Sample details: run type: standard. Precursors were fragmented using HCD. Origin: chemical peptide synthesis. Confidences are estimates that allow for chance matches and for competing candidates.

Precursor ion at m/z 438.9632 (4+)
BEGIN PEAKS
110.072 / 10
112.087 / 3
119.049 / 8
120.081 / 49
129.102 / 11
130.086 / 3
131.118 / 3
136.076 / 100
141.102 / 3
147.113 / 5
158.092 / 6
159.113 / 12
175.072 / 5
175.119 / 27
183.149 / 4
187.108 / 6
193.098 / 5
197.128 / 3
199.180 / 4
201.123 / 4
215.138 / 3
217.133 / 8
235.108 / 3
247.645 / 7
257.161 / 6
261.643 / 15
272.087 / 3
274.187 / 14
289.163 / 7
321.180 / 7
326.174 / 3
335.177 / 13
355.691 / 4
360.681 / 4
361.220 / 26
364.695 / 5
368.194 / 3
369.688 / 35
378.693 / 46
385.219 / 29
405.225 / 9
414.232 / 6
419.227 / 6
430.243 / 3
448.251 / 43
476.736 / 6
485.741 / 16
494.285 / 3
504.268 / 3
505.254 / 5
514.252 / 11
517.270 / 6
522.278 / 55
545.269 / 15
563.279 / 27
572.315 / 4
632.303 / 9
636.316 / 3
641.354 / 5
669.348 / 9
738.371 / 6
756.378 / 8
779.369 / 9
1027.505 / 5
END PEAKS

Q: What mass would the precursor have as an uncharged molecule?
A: It comes to 1751.824 Da, via (m/z − 1.00728) × 4.

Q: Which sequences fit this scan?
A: RLDHFSVDGYDSSVR
Assignment confidence: 0.99

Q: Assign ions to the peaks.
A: 110.072 imm H, 112.087 imm R-NH3, 120.081 imm F, 136.076 imm Y, 158.092 y1-NH3, 159.113 internal SV-CO, 175.072 internal SS, 175.119 y1, 187.108 internal SV, 235.108 internal FS, 257.161 y2-NH3, 261.643 b4^2, 274.187 y2, 326.174 b5-H2O^2, 335.177 b5^2, 361.220 y3, 368.194 b3-NH3, 369.688 b6-H2O^2, 378.693 b6^2, 385.219 b3, 419.227 b7-H2O^2, 430.243 y4-H2O, 448.251 y4, 476.736 b8-H2O^2, 485.741 b8^2, 494.285 a4, 504.268 b4-H2O, 505.254 b4-NH3, 514.252 b9^2, 522.278 b4, 545.269 y5-H2O, 563.279 y5, 641.354 a5, 669.348 b5, 738.371 b6-H2O, 756.378 b6, 1027.505 b9

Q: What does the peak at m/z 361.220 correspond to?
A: That's y3 at m/z 361.220, in other words the last 3 residues (SVR), charge 1+.

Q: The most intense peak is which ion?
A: The ion at m/z 136.076 is imm Y, corresponding to the immonium ion of tyrosine.